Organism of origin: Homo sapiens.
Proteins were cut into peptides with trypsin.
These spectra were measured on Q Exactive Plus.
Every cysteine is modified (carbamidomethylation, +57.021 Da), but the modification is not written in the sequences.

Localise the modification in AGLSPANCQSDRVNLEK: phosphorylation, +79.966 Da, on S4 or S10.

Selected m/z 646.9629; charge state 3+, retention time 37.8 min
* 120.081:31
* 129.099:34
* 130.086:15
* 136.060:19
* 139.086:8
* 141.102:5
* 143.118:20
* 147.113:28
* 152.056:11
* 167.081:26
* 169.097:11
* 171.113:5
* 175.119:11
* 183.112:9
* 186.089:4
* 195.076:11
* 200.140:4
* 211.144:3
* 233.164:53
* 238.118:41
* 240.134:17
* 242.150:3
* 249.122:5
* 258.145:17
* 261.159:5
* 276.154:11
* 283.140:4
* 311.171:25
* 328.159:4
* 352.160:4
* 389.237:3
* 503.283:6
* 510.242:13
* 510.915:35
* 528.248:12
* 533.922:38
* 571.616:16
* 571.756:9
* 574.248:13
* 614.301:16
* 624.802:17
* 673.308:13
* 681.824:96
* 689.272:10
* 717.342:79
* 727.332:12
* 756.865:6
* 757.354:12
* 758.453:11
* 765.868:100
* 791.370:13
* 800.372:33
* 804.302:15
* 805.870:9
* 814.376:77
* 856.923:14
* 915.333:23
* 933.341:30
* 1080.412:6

Localization to S4 is in line with y11^2 at 681.824, y12^2 at 717.342 and y13^2 at 765.868; localization to S10 is not. S4 bears the modification, and the peptide is AGLS(ph)PANCQSDRVNLEK.

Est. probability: 99%
Peak identities:
130.09,y1-17
141.10,int(PA-28)
143.12,int(GL-28)
147.11,y1
169.10,int(PA)
171.11,int(GL)
186.09,int(AN)
242.15,b3
258.15,y2-18
276.15,y2
283.14,int(PAN)
311.17,b4-98
389.24,y3
503.28,y4
614.30,precursor-98^3
624.80,y10^2
673.31,y11-17^2
681.82,y11^2
717.34,y12^2
756.87,y13-18^2
757.35,y13-17^2
758.45,y6
765.87,y13^2
800.37,y14-98^2
856.92,y15-98^2